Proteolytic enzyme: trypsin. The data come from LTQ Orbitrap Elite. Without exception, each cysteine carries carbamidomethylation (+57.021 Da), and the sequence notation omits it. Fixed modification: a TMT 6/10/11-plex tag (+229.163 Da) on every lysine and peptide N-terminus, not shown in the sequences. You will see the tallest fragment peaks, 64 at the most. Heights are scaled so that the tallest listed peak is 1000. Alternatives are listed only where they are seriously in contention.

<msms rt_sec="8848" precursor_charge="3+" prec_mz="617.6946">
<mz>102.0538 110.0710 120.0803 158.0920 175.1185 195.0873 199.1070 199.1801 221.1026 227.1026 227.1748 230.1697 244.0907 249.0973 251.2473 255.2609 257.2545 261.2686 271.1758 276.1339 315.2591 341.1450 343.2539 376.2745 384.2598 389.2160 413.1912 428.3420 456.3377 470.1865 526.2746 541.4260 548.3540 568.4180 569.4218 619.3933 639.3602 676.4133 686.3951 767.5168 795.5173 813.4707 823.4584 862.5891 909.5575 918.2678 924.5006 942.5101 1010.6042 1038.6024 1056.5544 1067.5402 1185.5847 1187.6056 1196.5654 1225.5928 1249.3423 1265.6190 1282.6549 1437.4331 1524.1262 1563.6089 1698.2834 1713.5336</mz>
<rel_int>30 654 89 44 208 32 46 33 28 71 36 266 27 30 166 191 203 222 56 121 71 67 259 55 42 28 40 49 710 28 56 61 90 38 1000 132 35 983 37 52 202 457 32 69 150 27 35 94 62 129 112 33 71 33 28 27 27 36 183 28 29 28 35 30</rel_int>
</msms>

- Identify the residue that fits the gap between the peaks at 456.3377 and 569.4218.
  Observed difference: 113.0841. Matching residue: leucine or isoleucine (L/I). Residue mass: 113.0841.

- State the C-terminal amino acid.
  It is arginine (R).

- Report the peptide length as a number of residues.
  Residue count: 14.

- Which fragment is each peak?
  102.0538,imm(E)
110.0710,imm(H)
120.0803,imm(F)
158.0920,y1-NH3
175.1185,y1
195.0873,internal HG
199.1070,internal PE-CO
199.1801,internal LL-CO
227.1026,internal PE
227.1748,internal LL
230.1697,tag ion
244.0907,internal EN
271.1758,y2-NH3
276.1339,internal GAF
315.2591,a1
341.1450,internal PEN
343.2539,b1
384.2598,y3-NH3
389.2160,internal GAFL
413.1912,internal HGAF
428.3420,a2
456.3377,b2
470.1865,internal PENE
541.4260,a3
548.3540,y4
569.4218,b3
619.3933,y5
676.4133,y6
767.5168,a5
795.5173,b5
813.4707,y7
909.5575,b6
924.5006,y8-H2O
942.5101,y8
1010.6042,a7
1038.6024,b7
1056.5544,y9
1265.6190,y11-NH3
1282.6549,y11

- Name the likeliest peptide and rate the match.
  LLLPENEHGAFLIR
Confidence in the match: 99%

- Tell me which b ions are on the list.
  b1, b2, b3, b5, b6 and b7.

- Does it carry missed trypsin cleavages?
  No, none.